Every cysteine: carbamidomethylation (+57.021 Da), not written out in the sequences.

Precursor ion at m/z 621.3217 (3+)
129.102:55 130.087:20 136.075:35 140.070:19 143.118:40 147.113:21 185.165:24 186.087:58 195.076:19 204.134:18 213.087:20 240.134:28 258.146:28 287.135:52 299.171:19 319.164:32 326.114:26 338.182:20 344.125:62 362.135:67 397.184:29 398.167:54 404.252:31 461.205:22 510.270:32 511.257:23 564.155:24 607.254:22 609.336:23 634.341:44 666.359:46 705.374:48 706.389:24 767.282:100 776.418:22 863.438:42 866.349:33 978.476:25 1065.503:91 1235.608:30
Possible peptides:
1. QTGQLVGISDSAATEKEK (firm)
Chemical formula: C77H132N22O31; Error: +0.2 ppm; Matched intensity: 57%; Source protein: Fascin-like domain-containing protein (RRG08_001795, A0AAE1APQ2); Position in protein: 35-52; Organism: Elysia crispata
Peaks accounted for: 1065.503 y10 | 186.087 internal GQ | 129.102 y1-H2O | 398.167 b4-NH3 | 287.135 b3 | 705.374 y6 | 666.359 b7-H2O | 634.341 y5 | 863.438 y8 | 510.270 b5-H2O | 404.252 y3 | 1235.608 y12 | 397.184 b4-H2O | 258.146 y2-H2O | 978.476 y9 | 609.336 b6-H2O | 511.257 b5-NH3 | 776.418 y7 | 147.113 y1 | 130.087 y1-NH3 | 213.087 b2-NH3 | 299.171 internal GQL

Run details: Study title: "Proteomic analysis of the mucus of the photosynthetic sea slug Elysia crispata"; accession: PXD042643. Organism of origin: Elysia crispata. Sample details: material: mucus; time: adult. For digestion, trypsin was used. The instrument was Q Exactive, and the fragmentation method was HCD.